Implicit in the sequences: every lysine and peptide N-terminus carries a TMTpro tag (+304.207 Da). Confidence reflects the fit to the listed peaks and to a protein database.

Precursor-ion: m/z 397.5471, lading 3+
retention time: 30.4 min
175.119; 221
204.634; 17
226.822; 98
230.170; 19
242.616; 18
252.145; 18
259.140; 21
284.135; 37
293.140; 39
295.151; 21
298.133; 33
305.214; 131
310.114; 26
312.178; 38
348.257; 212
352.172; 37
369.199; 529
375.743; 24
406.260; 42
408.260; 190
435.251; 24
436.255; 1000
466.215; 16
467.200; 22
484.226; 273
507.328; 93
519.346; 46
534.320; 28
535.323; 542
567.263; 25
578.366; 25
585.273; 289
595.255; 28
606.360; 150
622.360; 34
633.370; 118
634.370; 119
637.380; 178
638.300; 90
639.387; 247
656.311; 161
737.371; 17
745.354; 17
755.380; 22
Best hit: MVATDGHR (confidence 0.99)
Molecular formula: C43[13C]7H84N14[15N]2O15S
Precursor mass error: -0.3 ppm
Cleavages seen: 7 of 7
Taxon: Bdellovibrio bacteriovorus
Neutral mass: 1189.619 Da
Order taken from the database: none
Fragment matches: 175.119 (y1), 242.616 (y4++), 284.135 (y5-H2O++), 293.140 (y5++), 295.151 (y2-NH3), 305.214 (whole tag), 310.114 (internal DGH), 312.178 (y2), 352.172 (y3-NH3), 369.199 (y3), 408.260 (a1), 436.255 (b1), 466.215 (y4-H2O), 467.200 (y4-NH3), 484.226 (y4), 507.328 (a2), 535.323 (b2), 567.263 (y5-H2O), 578.366 (a3), 585.273 (y5), 606.360 (b3), 638.300 (y6-H2O), 656.311 (y6), 737.371 (y7-H2O), 755.380 (y7)

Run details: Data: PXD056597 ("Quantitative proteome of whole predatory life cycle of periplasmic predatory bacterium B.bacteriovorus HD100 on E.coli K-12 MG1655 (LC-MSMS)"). Derived from Bdellovibrio bacteriovorus HD100. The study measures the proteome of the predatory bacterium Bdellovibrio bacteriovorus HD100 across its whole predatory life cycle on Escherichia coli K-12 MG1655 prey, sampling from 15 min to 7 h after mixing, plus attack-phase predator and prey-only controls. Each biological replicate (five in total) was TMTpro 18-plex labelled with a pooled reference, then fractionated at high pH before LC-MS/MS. The digestion used trypsin. Acquired on Orbitrap Fusion Lumos.